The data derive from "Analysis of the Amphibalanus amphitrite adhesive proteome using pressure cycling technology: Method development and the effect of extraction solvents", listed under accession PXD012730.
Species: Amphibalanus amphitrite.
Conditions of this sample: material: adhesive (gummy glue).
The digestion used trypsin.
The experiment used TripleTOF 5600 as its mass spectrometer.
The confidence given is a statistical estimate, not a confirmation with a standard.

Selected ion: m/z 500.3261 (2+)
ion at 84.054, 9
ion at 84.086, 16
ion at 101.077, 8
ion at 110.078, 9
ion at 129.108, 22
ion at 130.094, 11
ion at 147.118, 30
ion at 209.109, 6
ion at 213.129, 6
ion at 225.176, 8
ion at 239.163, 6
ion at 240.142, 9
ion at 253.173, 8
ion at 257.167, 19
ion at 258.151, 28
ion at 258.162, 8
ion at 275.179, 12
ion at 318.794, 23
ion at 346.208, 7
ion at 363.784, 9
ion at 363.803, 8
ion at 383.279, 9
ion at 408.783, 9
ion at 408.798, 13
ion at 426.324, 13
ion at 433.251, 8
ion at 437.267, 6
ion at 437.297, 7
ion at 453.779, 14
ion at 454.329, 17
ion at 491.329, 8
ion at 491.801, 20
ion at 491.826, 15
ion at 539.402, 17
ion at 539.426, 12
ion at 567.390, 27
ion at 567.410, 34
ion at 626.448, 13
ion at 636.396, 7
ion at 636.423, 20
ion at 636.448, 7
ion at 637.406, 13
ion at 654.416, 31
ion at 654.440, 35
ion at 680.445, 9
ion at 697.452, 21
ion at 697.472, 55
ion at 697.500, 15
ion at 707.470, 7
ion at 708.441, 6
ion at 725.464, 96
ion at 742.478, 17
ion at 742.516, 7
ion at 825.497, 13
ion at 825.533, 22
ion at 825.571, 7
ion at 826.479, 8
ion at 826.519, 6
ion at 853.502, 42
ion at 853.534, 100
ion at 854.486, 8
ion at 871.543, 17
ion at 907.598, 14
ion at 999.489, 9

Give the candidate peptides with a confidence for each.
RLLALSAQK, 0.99

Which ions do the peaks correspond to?
y1 at 147.118; y2 at 275.179; y3 at 346.208; y4 at 433.251; b3 at 383.279; b4 at 454.329; b5 at 567.390; b6 at 654.440; b7 at 725.464; b8 at 853.534; y2-H2O at 257.167; y2-NH3 at 258.151; y8-H2O at 825.533; y8-NH3 at 826.519; b2-NH3 at 253.173; b4-NH3 at 437.297; b6-H2O at 636.423; b6-NH3 at 637.406; b7-H2O at 707.470; b7-NH3 at 708.441; a1 at 129.108; a4 at 426.324; a5 at 539.402; a6 at 626.448; a7 at 697.472; prec-H2O++ at 491.329; prec-NH3++ at 491.801